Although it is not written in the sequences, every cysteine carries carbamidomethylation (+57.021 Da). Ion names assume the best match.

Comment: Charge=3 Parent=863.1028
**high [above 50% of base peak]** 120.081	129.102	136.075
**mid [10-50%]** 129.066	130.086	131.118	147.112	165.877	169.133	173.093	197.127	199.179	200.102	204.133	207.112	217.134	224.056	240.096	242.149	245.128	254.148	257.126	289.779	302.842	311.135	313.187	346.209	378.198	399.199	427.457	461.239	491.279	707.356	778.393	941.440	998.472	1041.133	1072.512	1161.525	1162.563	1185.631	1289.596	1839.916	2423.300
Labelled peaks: [(136.075, "imm. Y"), (120.081, "imm. F"), (129.102, "y1-H2O"), (378.198, "y4"), (242.149, "int IGA"), (491.279, "y5"), (707.356, "y7"), (778.393, "y8"), (217.134, "a2"), (998.472, "y10"), (1072.512, "b10"), (147.112, "y1"), (245.128, "b2"), (197.127, "int PV"), (1289.596, "y13"), (130.086, "y1-NH3"), (169.133, "int PV-CO"), (1161.525, "y11"), (941.440, "y9"), (129.066, "int GA"), (254.148, "int PVG"), (204.133, "y2")]
Suggested sequence: FPVGLDKDAEIIGAYGYASEISSGK (almost certain, 99%)
Theoretical neutral mass: 2586.2853 Da | Backbone bonds with an ion: 12 of 24 | Source protein: Phosphopentomutase (deoB, B4EWA2) | Protein's organism: Proteus mirabilis | Measured neutral mass: 2586.287 Da

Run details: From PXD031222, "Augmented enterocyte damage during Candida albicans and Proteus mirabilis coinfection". Organisms in this study: Candida albicans and Proteus mirabilis HI4320. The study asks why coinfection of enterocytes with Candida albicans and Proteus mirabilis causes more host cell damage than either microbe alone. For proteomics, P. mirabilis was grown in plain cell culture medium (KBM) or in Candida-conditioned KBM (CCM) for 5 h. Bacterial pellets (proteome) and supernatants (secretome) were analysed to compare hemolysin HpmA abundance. Experimental condition: strain: HI4320; medium: KBM cell culture medium; treatment: none (unconditioned medium); time: 5 h. Digestion was done with trypsin. Spectrometer: Q Exactive HF.